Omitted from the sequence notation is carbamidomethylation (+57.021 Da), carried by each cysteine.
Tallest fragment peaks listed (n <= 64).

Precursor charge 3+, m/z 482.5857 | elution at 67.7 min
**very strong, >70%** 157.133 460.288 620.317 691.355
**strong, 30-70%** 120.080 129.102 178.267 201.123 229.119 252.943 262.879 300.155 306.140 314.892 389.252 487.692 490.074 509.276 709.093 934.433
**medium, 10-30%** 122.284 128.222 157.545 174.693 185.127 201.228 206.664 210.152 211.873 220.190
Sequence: AIDLVDQACATIR
Conf.: 0.99
Modifications: only the fixed ones
Formula: C60H104N18O21S
Calculated monoisotopic mass: 1444.7344 Da
Explained intensity: 53%
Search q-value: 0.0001
Protein match: Chaperone protein ClpB (clpB, Q99VB5)
Observed mass: 1444.735 Da
Order not fixed by the main ion series: A1-I2, L4-V5, D6-Q7, T11-R13
Explained peaks:
157.13,a2
185.13,b2
201.12,internal ID-CO
229.12,internal ID
300.16,b3
389.25,y3
460.29,y4
620.32,y5
691.36,y6
934.43,y8

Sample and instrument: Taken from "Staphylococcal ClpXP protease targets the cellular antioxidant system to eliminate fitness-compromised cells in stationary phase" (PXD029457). Organism: Staphylococcus aureus. Digest: trypsin. The spectra were recorded on Orbitrap Fusion Lumos.